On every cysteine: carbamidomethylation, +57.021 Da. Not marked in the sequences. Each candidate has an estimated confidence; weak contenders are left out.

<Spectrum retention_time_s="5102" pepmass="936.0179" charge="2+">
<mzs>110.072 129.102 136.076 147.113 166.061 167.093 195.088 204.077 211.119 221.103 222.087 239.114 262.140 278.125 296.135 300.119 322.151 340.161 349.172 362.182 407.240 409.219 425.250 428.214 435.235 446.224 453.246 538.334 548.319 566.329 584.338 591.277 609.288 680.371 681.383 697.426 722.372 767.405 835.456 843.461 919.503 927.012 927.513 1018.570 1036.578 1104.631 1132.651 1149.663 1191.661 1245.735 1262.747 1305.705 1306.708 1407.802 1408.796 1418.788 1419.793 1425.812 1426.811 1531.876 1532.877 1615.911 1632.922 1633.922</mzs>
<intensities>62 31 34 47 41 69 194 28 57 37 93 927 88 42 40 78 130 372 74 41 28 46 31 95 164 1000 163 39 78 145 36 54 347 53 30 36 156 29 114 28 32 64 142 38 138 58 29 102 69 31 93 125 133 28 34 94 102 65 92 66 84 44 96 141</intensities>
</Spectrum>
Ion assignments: 147.113 -> y1 +K | 262.140 -> y2 +D | 349.172 -> y3 +S | 446.224 -> y4 +P | 609.288 -> y5 +Y | 722.372 -> y6 +L | 835.456 -> y7 +I | 1104.631 -> y10 +GLV | 1191.661 -> y11 +S | 1305.705 -> y12 +N | 1418.788 -> y13 +L | 1531.876 -> y14 +L | 1632.922 -> y15 +T | 239.114 -> b2 +TH | 340.161 -> b3 +T | 453.246 -> b4 +L | 566.329 -> b5 +L | 680.371 -> b6 +N | 767.405 -> b7 +S | 1036.578 -> b10 +GLV | 1149.663 -> b11 +I | 1262.747 -> b12 +L | 1425.812 -> b13 +Y | 129.102 -> y1-H2O | 428.214 -> y4-H2O | 591.277 -> y5-H2O | 221.103 -> b2-H2O | 322.151 -> b3-H2O | 435.235 -> b4-H2O | 548.319 -> b5-H2O | 919.503 -> b9-H2O | 1018.570 -> b10-H2O | 1407.802 -> b13-H2O | 1408.796 -> b13-NH3 | 211.119 -> a2 | 425.250 -> a4 | 538.334 -> a5 | 927.012 -> prec-H2O++ | 300.119 -> internal PSD | 110.072 -> imm(H) | 136.076 -> imm(Y) | 927.513 -> prec-H2O++ M+1 | 1306.708 -> y12 M+1 | 1419.793 -> y13 M+1 | 1426.811 -> b13 M+1 | 1532.877 -> y14 M+1 | 1633.922 -> y15 M+1
Plausible peptides:
- THTLLNSGLVILYPSDK (0.99)
Mods: none
Chemical formula: C85H139N21O26
Monoisotopic mass: 1870.0200 Da
Precursor mass error: +0.7 ppm
Share of listed intensity explained: 88%
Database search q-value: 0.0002
Order taken from the database: T1-H2, G8-V10

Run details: Species sampled: Phaffia rhodozyma. Protein cleavage by trypsin. Instrument used: Q Exactive HF-X. Fragmentation used: HCD.